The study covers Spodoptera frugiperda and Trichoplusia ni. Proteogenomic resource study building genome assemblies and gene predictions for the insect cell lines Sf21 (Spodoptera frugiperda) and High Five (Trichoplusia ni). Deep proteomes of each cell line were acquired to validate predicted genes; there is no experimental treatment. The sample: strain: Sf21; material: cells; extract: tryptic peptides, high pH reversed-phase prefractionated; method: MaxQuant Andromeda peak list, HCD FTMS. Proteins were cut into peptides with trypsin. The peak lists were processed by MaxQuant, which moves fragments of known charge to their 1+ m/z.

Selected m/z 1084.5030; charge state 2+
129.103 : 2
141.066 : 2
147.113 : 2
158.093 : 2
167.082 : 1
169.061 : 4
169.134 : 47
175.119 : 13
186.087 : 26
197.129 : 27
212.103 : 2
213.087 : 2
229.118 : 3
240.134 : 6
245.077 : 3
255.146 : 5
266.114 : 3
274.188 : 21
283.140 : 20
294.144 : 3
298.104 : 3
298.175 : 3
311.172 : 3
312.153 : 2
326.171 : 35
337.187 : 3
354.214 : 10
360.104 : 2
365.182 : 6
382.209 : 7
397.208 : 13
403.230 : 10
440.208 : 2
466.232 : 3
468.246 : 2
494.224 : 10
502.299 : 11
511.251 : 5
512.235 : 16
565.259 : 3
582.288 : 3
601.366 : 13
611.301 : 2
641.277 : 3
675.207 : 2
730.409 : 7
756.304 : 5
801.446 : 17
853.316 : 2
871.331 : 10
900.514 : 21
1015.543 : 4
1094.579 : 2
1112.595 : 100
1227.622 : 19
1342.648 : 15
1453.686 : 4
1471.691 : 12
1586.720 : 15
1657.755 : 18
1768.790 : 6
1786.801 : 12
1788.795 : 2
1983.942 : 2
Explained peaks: y1 at 175.12 | y2 at 274.19 | y3 at 403.23 | y4 at 502.30 | y5 at 601.37 | y6 at 730.41 | y7 at 801.45 | y8 at 900.51 | y9 at 1015.54 | y10 at 1112.60 | y11 at 1227.62 | y12 at 1342.65 | y13 at 1471.69 | y14 at 1586.72 | y15 at 1657.76 | y16 at 1786.80 | b2 at 186.09 | b3 at 283.14 | b4 at 382.21 | b5 at 511.25 | b6 at 582.29 | y10-18 at 1094.58 | y13-18 at 1453.69 | y16-18 at 1768.79 | b2-17 at 169.06 | b3-17 at 266.11 | b4-17 at 365.18 | b5-17 at 494.22 | b6-17 at 565.26 | a2 at 158.09 | a3 at 255.15 | a4 at 354.21 | int. PV-28 at 169.13 | int. PV at 197.13 | int. NP at 212.10 | int. DP at 213.09 | int. VE at 229.12 | int. DE at 245.08 | int. NPV at 311.17 | int. PDV at 312.15 | int. PVE at 326.17 | int. DED at 360.10 | int. PVEA at 397.21 | int. PVEAD at 512.24 | int. PDVAEV at 611.30 | int. PVEADE at 641.28
Likeliest peptide: ANPVEADEDDPDVAEVVEVR
ID confidence: 99%
Theoretical neutral mass: 2166.9917 Da
Precursor error: -0.1 ppm
Bonds covered: 18 of 19
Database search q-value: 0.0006
From protein: DNA helicase (SFRICE_006178, A0A2H1WGF4)
Protein's organism: Spodoptera frugiperda